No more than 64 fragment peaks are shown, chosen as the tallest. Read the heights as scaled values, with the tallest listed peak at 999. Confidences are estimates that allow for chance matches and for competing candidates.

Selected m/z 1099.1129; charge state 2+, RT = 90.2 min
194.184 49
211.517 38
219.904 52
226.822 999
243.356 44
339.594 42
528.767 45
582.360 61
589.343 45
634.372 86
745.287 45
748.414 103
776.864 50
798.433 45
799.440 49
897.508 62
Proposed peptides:
- [TMTpro]-SLENPWGLVVSEMK[TMTpro] [90%]
Mods: a TMTpro tag on the N-terminus and a TMTpro tag on K14
Formula: C87[13C]14H163N19[15N]4O28S
Calculated mass: 2196.2110 Da
Share of listed intensity explained: 20%
Bond coverage: 5 of 13
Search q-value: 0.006
Protein match: Uncharacterized protein (Bd1260, Q6MNJ3)
Location: 157-170
Protein's organism: Bdellovibrio bacteriovorus
Precursor neutral mass: 2196.211 Da
Stretches of unproven order: S1-E3, P5-V9, S11-E12, M13-K14
Interpreted peaks:
748.41  b4+
634.37  b3+
897.51  y5+
582.36  y2+
798.43  y4+

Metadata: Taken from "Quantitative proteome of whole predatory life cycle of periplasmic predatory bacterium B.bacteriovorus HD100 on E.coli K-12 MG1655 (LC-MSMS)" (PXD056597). Organism(s): Bdellovibrio bacteriovorus HD100. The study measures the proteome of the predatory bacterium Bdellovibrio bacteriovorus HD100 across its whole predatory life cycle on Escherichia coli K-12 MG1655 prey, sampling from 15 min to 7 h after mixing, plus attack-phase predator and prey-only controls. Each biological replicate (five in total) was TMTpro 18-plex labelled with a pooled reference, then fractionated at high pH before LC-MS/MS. Sample conditions: strain: HD100 and K-12 MG1655; material: cell pellet; genotype: wild type; medium: Ca/HEPES buffer. Proteolytic enzyme: trypsin. Source instrument: Orbitrap Fusion Lumos.